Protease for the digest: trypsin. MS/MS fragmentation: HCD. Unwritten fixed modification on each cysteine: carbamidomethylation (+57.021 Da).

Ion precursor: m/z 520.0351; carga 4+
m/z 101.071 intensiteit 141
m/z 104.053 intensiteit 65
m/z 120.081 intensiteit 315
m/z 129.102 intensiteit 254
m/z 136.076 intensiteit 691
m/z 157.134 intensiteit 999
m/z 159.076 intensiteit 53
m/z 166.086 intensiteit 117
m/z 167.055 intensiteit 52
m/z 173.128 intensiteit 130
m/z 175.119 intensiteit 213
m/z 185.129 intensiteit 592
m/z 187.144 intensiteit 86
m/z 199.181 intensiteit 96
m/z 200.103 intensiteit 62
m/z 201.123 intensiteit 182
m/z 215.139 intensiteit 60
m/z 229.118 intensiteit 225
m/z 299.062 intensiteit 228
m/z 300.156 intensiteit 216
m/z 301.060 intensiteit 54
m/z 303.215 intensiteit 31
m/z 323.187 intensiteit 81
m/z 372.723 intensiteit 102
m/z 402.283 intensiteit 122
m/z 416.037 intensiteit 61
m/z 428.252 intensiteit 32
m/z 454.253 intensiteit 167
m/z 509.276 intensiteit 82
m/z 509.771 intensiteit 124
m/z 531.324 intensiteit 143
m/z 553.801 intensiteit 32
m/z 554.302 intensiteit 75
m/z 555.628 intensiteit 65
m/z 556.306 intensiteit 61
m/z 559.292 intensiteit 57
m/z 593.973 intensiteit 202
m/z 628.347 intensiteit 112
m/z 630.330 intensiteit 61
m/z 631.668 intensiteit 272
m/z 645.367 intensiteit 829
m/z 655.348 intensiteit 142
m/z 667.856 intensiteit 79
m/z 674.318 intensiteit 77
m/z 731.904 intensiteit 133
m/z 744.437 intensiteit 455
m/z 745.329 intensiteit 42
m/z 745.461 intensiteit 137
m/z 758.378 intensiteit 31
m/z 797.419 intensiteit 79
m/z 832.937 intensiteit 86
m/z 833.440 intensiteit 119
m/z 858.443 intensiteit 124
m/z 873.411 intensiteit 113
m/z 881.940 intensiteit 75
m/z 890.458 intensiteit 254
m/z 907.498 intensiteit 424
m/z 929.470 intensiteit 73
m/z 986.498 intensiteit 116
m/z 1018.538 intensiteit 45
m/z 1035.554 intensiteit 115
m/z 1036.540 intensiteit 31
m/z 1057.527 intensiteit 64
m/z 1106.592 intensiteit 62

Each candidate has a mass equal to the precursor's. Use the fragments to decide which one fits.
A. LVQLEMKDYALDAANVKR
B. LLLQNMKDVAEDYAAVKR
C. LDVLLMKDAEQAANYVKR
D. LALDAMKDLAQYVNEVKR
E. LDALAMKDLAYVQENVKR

Answer: D, LALDAMKDLAQYVNEVKR.

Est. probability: 0.99
Fragment assignments:
imm. Q	101.07
imm. M	104.05
imm. Y	136.08
a(2)	157.13
y(1)	175.12
b(2)	185.13
internal-AQ	200.10
internal-LD-CO	201.12
internal-LD	229.12
internal-ALD	300.16
y(2)	303.22
y(5)(2+)	323.19
y(6)(2+)	372.72
y(3)	402.28
internal-KDLA	428.25
y(7)(2+)	454.25
y(8)-H2O(2+)	509.28
y(8)-NH3(2+)	509.77
y(4)	531.32
y(9)(2+)	553.80
y(14)(3+)	555.63
y(15)(3+)	593.97
y(5)-NH3	628.35
y(16)(3+)	631.67
y(5)	645.37
y(17)(3+)	655.35
y(11)(2+)	667.86
y(12)(2+)	731.90
y(6)	744.44
y(13)(2+)	797.42
y(14)(2+)	832.94
y(14)(2+) M+1	833.44
b(8)	858.44
y(15)-NH3(2+)	881.94
y(15)(2+)	890.46
y(7)	907.50
y(8)-NH3	1018.54
y(8)	1035.55
y(9)	1106.59